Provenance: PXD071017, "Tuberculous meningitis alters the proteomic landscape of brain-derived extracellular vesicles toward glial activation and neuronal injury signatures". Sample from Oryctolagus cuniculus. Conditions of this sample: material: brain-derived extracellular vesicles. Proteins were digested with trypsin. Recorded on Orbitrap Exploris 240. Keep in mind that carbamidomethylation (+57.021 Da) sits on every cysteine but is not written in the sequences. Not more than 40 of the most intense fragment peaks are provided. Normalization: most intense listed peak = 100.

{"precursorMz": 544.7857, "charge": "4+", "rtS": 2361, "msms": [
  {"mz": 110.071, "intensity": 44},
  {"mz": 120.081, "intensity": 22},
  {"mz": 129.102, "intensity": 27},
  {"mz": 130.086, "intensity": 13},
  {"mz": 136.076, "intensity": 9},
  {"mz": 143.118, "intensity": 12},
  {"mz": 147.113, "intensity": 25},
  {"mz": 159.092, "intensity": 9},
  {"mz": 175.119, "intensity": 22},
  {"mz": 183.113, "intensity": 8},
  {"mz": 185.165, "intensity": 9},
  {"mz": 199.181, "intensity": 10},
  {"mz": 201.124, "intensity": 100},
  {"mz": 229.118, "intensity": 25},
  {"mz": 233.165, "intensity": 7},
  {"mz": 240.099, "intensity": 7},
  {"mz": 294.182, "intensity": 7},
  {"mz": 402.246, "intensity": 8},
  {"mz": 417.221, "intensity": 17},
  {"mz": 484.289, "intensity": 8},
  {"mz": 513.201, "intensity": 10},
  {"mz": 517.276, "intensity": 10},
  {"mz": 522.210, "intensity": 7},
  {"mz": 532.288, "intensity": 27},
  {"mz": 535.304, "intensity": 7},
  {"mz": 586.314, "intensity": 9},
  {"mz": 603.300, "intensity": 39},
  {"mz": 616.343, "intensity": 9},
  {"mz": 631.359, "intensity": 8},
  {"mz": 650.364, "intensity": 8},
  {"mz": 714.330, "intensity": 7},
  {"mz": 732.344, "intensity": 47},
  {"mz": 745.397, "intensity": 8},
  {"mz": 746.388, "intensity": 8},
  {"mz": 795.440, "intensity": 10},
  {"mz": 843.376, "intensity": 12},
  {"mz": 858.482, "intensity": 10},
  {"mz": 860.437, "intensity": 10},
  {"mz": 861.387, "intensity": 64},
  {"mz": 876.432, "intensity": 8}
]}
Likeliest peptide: RINMAHLCVIGSHAVN[Deamidated]GVAR
Probability correct: 0.75
Identified fragments:
Imm-H 110.07
y1 175.12
y4 402.25
y5 517.28
y11-H2O^2+ 532.29
b5 586.31
y6 616.34